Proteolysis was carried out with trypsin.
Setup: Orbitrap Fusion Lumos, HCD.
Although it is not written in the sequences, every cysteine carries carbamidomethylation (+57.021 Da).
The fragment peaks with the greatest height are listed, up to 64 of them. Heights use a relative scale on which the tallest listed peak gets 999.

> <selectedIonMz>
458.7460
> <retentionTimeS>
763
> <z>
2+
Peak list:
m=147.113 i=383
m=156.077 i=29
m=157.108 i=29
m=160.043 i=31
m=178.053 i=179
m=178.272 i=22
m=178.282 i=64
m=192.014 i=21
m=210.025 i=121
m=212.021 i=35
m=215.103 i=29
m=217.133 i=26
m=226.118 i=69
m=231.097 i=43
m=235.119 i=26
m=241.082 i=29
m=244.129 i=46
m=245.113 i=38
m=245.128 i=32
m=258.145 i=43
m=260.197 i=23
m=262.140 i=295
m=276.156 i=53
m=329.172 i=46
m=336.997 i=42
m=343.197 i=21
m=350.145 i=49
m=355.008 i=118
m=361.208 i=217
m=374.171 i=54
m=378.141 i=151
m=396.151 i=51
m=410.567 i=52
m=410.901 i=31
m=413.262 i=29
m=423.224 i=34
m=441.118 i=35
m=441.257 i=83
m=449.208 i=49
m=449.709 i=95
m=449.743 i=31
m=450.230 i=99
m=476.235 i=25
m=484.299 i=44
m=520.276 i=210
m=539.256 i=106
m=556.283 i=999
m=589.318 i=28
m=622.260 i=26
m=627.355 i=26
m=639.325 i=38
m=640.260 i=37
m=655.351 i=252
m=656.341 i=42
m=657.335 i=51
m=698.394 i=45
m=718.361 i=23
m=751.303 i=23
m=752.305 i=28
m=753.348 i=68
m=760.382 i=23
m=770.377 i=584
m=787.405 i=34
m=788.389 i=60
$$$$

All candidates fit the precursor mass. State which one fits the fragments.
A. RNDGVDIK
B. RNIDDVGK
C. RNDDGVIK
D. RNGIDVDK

D = RNGIDVDK. b and y ions with a match: 4 for A, 3 for B, 4 for C and 10 for D.

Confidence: 0.99
What each peak is:
y1	147.11
int(DV)	215.10
y2-18	244.13
y2-17	245.11
y2	262.14
y3-18	343.20
y3	361.21
a4	413.26
b4	441.26
parent-18^2	449.74
parent-17^2	450.23
y4	476.24
b5-17	539.26
b5	556.28
y5	589.32
a6	627.36
b6	655.35
b7-17	753.35
y7	760.38
b7	770.38
Probably mixed in: EEHPFEK/2 at m/z 458.21, with y2 276.16, b3 396.15, y3 423.22, y4 520.28, y5 657.34